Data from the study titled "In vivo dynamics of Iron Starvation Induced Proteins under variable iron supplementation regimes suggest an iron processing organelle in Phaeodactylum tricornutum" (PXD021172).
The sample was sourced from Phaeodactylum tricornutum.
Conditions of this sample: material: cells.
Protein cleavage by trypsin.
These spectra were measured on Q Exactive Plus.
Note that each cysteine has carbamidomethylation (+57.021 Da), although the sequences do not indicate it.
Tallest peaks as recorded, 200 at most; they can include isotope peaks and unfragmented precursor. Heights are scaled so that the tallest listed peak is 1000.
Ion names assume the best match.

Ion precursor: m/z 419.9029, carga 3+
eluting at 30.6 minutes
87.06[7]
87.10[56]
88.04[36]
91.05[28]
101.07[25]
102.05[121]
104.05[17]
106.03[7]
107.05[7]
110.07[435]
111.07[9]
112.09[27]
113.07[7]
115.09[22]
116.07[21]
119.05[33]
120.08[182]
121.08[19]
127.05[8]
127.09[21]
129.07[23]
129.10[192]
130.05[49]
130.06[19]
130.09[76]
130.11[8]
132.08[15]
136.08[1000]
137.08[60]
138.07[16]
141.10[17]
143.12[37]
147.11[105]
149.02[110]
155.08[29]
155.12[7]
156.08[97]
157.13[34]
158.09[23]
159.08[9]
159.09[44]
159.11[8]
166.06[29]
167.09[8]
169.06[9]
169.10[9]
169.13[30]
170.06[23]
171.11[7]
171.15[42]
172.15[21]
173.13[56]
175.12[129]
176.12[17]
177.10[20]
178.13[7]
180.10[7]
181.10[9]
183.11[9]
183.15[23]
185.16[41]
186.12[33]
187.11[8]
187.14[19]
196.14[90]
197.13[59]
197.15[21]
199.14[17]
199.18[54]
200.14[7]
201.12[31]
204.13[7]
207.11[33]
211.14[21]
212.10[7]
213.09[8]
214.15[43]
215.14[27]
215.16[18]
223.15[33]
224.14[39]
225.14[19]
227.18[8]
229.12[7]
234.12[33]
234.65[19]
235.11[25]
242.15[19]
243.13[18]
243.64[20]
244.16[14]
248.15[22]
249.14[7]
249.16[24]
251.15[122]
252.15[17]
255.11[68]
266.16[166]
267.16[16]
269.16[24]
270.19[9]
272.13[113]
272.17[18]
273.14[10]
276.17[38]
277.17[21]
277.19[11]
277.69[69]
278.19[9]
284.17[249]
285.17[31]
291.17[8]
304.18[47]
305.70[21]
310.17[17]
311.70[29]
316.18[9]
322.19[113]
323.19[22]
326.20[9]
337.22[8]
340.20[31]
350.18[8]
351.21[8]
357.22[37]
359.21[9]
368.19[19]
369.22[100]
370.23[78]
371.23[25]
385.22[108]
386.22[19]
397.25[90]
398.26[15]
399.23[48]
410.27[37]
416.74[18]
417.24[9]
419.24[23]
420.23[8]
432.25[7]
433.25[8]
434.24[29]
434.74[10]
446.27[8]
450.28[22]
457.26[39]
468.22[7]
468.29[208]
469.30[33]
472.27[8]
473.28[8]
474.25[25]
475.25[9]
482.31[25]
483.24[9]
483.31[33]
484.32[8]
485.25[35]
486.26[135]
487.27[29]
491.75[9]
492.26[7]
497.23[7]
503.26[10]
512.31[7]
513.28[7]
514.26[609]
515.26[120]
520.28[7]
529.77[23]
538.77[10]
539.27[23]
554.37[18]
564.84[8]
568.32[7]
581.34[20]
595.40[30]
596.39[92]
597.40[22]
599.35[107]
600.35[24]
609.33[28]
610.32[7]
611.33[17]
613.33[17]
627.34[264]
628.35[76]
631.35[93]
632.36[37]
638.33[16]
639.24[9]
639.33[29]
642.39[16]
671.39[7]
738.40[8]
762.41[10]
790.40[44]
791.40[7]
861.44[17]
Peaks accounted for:
mz,ion
147.11,y1
284.17,y2
397.25,y3
468.29,y4
234.65,y4++
631.35,y5
316.18,y5++
272.13,b2
385.22,b3
514.26,b4
627.34,b5
790.40,b6
861.44,b7
129.10,y1-H2O
130.09,y1-NH3
266.16,y2-H2O
450.28,y4-H2O
255.11,b2-NH3
368.19,b3-NH3
497.23,b4-NH3
609.33,b5-H2O
610.32,b5-NH3
88.04,a1
357.22,a3
486.26,a4
599.35,a5
762.41,a6
207.11,int(YA-CO)
215.14,int(LE-CO)
223.15,int(LH-CO)
235.11,int(YA)
243.13,int(LE)
251.15,int(LH)
270.19,int(RL)
322.19,int(ALH)
399.23,int(RLE)
485.25,int(YALH)
512.31,int(RLEL)
102.05,immonium E
110.07,immonium H
112.09,immonium R-NH3
136.08,immonium Y
111.07,immonium H iso1
137.08,immonium Y iso1
252.15,int(LH) iso1
267.16,y2-H2O iso1
273.14,b2 iso1
285.17,y2 iso1
323.19,int(ALH) iso1
386.22,b3 iso1
398.26,y3 iso1
469.30,y4 iso1
487.27,a4 iso1
515.26,b4 iso1
600.35,a5 iso1
628.35,b5 iso1
632.36,y5 iso1
791.40,b6 iso1
Interpretation: DRLELYALHK (99%)
Formula: C57H92N16O16; Theoretical neutral mass: 1256.6877 Da; Matched intensity: 61%; Bonds covered: 8 of 9; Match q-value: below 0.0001